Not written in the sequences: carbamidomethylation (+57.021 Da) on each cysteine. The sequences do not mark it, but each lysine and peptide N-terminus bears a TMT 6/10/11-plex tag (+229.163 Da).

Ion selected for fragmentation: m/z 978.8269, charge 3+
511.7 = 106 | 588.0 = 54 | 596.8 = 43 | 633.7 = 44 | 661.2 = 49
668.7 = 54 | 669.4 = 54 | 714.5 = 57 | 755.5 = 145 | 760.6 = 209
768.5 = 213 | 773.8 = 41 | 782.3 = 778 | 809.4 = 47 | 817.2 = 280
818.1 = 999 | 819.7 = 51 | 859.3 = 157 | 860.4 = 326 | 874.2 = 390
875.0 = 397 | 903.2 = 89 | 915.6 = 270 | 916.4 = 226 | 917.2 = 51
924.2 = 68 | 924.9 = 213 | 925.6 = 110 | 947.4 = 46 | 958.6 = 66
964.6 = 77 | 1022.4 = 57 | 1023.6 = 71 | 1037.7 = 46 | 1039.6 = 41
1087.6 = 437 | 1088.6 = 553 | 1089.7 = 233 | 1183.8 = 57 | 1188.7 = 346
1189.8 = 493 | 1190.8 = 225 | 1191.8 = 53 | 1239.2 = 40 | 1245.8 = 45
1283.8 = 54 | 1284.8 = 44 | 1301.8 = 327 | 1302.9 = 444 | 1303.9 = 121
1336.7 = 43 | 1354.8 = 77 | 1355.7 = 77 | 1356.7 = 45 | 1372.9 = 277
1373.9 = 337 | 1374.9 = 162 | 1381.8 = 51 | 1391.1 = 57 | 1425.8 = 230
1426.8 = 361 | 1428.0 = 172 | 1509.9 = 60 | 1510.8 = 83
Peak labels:
y9: 1087.6
y10: 1188.7
y11: 1301.8
y12: 1372.9
y13: 1509.9
y13++: 755.5
b5: 760.6
b11: 1425.8
b12++: 782.3
b14++: 874.2
b15++: 924.9
b17++: 1037.7
b15-H2O++: 915.6
Peptide: SENTVVYCTAAHAITPECLQTLAR (very strong, 99%)
Modified residues: only the fixed ones
Calculated monoisotopic mass: 2933.4578 Da
Matched intensity: 33%
Bond coverage: 7 of 23
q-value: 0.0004
Species: Paratrimastix pyriformis
Precursor neutral mass: 2933.459 Da
Residues the ladder does not order: S1-V5, V6-A11, P16-E17, C18-R24

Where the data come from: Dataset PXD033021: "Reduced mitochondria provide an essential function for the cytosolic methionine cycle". Sample from Paratrimastix pyriformis. Proteins were digested with trypsin. Setup: Orbitrap Fusion, CID. The fragment scans are low resolution (about ±0.5 m/z).